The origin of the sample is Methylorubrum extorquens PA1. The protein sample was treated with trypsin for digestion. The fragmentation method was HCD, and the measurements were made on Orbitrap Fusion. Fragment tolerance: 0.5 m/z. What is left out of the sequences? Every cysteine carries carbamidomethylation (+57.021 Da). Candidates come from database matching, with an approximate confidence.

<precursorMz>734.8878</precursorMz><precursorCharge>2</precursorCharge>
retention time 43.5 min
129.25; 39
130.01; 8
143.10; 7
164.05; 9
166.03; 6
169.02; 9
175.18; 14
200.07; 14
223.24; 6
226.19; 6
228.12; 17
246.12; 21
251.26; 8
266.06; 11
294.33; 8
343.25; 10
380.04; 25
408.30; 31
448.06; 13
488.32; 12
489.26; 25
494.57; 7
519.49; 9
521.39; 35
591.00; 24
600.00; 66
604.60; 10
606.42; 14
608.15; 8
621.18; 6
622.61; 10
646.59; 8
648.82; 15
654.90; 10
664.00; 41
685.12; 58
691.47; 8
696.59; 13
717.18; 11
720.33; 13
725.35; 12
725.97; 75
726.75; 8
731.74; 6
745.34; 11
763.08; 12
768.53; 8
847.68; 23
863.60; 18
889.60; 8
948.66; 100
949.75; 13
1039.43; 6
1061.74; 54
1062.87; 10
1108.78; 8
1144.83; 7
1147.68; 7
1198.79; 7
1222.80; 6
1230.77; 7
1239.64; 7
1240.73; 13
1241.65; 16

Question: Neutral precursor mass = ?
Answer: 1467.761 Da, obtained as 2 × (m/z − 1.00728).

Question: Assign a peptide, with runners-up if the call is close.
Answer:
1) AAGAHLTLQSASWR (99%)

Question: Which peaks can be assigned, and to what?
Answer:
y8	948.66
precursor-H2O^2	725.97
y10^2	600.00
y9	1061.74
y12^2	664.00
b6	521.39
b5	408.30
y7	847.68
b9	863.60
y1	175.18
y5	606.42
b3	200.07
y8+i	949.75
b7	622.61
y9+i	1062.87
y2-H2O	343.25
y4	519.49
b12	1108.78
b2	143.10
y10	1198.79

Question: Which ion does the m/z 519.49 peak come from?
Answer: The ion at m/z 519.49 is y4, corresponding to the last 4 residues (ASWR), charge 1+.

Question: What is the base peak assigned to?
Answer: The ion observed at m/z 948.66 is y8. It represents the last 8 residues (TLQSASWR), charge 1+.